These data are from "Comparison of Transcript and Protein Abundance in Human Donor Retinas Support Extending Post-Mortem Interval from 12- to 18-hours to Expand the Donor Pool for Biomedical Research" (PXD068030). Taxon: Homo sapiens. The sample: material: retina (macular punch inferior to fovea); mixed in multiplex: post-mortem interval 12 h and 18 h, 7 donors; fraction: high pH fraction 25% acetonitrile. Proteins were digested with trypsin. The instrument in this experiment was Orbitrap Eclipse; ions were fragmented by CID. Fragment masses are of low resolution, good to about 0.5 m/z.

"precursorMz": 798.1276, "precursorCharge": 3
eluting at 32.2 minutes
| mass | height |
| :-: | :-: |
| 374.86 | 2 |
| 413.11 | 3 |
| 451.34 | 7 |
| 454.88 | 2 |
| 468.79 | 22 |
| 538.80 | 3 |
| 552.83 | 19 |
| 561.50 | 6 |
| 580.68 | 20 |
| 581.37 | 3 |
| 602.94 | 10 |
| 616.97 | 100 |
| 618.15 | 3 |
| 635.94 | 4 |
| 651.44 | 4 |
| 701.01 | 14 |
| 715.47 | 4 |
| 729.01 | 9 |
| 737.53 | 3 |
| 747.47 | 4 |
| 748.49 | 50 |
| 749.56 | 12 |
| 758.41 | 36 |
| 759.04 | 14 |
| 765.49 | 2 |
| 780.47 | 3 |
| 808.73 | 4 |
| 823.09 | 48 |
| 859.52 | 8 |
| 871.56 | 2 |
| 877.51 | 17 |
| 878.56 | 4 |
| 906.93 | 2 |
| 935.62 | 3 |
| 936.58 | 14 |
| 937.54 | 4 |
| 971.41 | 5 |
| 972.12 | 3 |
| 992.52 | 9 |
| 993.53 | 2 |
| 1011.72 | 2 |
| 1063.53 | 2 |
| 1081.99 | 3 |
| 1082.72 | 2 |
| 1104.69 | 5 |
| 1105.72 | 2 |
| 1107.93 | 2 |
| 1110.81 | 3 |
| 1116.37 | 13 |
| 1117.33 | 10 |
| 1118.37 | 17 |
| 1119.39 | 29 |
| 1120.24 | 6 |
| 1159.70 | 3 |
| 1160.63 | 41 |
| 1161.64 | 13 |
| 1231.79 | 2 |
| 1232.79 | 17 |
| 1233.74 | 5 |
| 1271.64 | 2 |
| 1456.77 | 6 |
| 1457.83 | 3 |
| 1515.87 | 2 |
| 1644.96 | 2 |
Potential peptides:
- (+304.21)-K(+304.21)AQPAQPADEPAEK(+304.21) (prob. 99%)
Mods: a TMTpro tag on the N-terminus, a TMTpro tag on K1 and a TMTpro tag on K14 | Elemental formula: C87[13C]21H177N21[15N]6O32 | Calculated mass: 2391.3580 Da | Matched intensity: 75% | Bond coverage: 10 of 13 | Protein match: Proteasome subunit alpha type-1 (PSMA1, P25786) | Protein positions: 243-256 | Protein's organism: Homo sapiens | Order not shown by the fragments: A2-Q3, P4-A5, A12-E13
Explained peaks: 616.97 b6^2; 748.49 y4; 823.09 b10^2; 1160.63 y8; 758.41 b9^2; 468.79 b3^2; 580.68 y8^2; 552.83 b5^2; 877.51 y5; 1232.79 b6; 936.58 b3; 701.01 b8^2; 1161.64 y8 M+1; 749.56 y4 M+1; 729.01 y11^2; 992.52 y6; 859.52 y5-H2O; 451.34 y1; 1456.77 y11; 1104.69 b5; 1233.74 b6 M+1; 937.54 b3 M+1; 878.56 y5 M+1; 651.44 y3; 635.94 y9-H2O^2; 737.53 b1; 1457.83 y11 M+1; 1271.64 y9-NH3; 1063.53 y7; 993.53 y6 M+1; 374.86 y4^2; 871.56 b11^2; 1105.72 b5 M+1; 1515.87 b9; 1644.96 b10